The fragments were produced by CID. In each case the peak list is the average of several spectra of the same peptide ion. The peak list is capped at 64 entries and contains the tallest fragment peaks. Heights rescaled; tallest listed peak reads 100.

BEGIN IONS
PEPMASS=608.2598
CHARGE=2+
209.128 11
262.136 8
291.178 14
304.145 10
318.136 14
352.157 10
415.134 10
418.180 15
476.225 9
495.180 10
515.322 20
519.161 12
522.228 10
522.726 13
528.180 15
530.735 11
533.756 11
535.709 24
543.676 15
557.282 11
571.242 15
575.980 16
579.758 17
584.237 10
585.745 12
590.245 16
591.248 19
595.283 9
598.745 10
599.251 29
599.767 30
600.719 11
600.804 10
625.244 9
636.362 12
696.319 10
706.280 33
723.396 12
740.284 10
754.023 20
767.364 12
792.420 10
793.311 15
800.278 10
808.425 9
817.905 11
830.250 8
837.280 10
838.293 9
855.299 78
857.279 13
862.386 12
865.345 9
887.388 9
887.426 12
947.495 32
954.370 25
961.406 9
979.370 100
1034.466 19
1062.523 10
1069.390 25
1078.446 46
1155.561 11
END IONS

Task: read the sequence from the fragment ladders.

The precursor is at m/z 608.2598, its charge is 2+, and its neutral mass is 1214.505 Da.

y fragments, read from the C-terminus, starting with one water and one proton (19.018):
y2 262.136: +243.118 = a gap that may be D + K, or G + W, or R + S (this step gives no order)
y4 476.225: +214.089 = a gap that may be D + V (this step gives no order)
y5 591.248: +115.023 = D
y6 706.280: +115.032 = D
y7 793.311: +87.031 = S
y9 979.370: +186.059 = a gap that may be A + D, or E + G (this step gives no order)
y10 1078.446: +99.076 = V
Going from the last y ion to the whole peptide (MH+): 137.07 = H

b ions, from the N-terminus, starting at a proton (1.007):
b? 352.157: +351.150 = unidentified residues
b? 625.244: +273.087 = unidentified residues
b? 855.299: +230.055 = a gap consistent with D + D
b? 954.370: +99.071 = V
b? 1069.390: +115.020 = D
Delta mass, final b ion to full peptide (MH+ minus water): 128.11 = K

The complement of y 979.370 lies 115.01 from b 352.157: D
The complement of y 793.311 lies 71.05 from b 352.157: A
The complement of y 476.225 lies 115.00 from b 855.299: D

The peptide in the match is HVDASDDDVDK, at 1214.505 Da by calculation.

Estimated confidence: 0.99
Peaks accounted for: 262.136 -> y2, 476.225 -> y4, 591.248 -> y5, 706.280 -> y6, 793.311 -> y7, 979.370 -> y9, 1078.446 -> y10, 352.157 -> b3, 625.244 -> b6, 855.299 -> b8, 954.370 -> b9, 1069.390 -> b10, 837.280 -> b8-H2O, 599.251 -> parent-H2O^2, 838.293 -> b8-H2O isotope